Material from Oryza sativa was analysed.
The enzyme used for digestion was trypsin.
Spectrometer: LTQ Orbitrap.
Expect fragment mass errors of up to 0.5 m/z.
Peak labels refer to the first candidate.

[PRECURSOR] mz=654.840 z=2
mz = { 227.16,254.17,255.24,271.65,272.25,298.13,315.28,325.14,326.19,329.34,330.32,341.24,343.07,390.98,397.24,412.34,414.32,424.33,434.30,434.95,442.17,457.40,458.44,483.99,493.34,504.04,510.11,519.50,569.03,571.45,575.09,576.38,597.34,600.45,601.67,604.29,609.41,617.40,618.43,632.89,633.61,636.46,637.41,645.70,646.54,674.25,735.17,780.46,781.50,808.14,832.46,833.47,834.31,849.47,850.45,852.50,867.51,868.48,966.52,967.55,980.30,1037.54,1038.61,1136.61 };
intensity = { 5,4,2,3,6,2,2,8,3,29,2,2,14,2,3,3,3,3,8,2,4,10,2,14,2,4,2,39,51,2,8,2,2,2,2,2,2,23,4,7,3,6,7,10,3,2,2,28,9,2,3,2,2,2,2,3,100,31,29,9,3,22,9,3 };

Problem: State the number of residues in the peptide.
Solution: 12 residues.

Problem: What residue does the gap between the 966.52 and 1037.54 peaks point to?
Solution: Peak-to-peak difference 71.02; matches alanine (A), residue mass 71.04.

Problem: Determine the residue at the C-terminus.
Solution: Arginine (R)

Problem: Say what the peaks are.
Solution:
* 329.34 = y3 +PGR
* 457.40 = y4 +K
* 617.40 = y5 +C(+57.02)
* 780.46 = y6 +Y
* 867.51 = y7 +S
* 434.30 = y7(2+)
* 966.52 = y8 +V
* 483.99 = y8(2+)
* 1037.54 = y9 +A
* 519.50 = y9(2+)
* 1136.61 = y10 +V
* 569.03 = y10(2+)
* 272.25 = b3 +TAV
* 852.50 = b8
* 600.45 = y5-NH3
* 849.47 = y7-H2O
* 850.45 = y7-NH3
* 254.17 = b3-H2O
* 325.14 = b4-H2O
* 424.33 = b5-H2O
* 414.32 = a5
* 645.70 = prec-H2O(2+)
* 458.44 = y4 M+1
* 618.43 = y5 M+1
* 781.50 = y6 M+1
* 868.48 = y7 M+1
* 967.55 = y8 M+1
* 1038.61 = y9 M+1

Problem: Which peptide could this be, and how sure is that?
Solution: TAVAVSYC(+57.02)KPGR - 99%

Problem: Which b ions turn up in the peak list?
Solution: b3 and b8.